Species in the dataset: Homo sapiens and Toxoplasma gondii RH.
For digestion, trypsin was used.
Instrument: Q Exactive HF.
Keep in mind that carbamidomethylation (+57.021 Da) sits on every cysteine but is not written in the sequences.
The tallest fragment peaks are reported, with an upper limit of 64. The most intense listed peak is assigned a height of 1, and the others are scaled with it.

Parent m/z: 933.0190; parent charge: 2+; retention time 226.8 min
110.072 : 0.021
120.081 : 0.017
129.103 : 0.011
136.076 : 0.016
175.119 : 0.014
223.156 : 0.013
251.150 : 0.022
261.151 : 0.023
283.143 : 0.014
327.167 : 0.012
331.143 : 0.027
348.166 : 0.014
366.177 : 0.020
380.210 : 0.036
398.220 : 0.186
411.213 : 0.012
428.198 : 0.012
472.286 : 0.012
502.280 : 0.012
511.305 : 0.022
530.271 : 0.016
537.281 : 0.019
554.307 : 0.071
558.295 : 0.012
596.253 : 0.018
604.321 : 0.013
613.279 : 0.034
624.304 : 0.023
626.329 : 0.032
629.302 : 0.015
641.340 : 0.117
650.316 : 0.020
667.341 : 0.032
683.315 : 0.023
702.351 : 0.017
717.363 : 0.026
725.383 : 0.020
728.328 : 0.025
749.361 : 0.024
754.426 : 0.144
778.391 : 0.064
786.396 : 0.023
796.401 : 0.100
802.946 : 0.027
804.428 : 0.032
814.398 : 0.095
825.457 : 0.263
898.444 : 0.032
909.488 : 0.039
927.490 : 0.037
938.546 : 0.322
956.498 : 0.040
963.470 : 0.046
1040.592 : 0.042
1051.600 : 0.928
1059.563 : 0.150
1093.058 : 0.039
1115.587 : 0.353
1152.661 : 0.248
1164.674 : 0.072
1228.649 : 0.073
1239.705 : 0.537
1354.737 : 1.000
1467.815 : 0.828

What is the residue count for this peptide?
17 residues.

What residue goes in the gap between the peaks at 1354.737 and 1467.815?
The separation is 113.078, consistent with leucine or isoleucine (L/I) at residue mass 113.084.

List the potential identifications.
* LFHLDSTLLALSPNAPR	99%

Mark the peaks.
imm(H) at 110.072; imm(F) at 120.081; y1+ at 175.119; int HL-CO at 223.156; int HL at 251.150; int PNA at 283.143; int HLD at 366.177; b3-H2O+ at 380.210; b3+ at 398.220; b4+ at 511.305; y5-NH3+ at 537.281; y5+ at 554.307; y6-NH3+ at 624.304; b5+ at 626.329; y6+ at 641.340; y7+ at 754.426; b7-H2O+ at 796.401; y15++ at 802.946; b7+ at 814.398; y8+ at 825.457; b8-H2O+ at 909.488; b8+ at 927.490; y9+ at 938.546; b9+ at 1040.592; y11+ at 1152.661; y12+ at 1239.705; y13+ at 1354.737; y14+ at 1467.815

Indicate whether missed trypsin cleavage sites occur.
None present.

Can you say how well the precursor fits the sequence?
The theoretical value, m/z 933.0176, yields a relative error of +1.5 ppm.

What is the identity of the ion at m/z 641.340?
At m/z 641.340 the ion is y6+, which denotes the last 6 residues (SPNAPR), charge 1+.

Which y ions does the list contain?
y1, y5, y6, y7, y8, y9, y11, y12, y13, y14 and y15.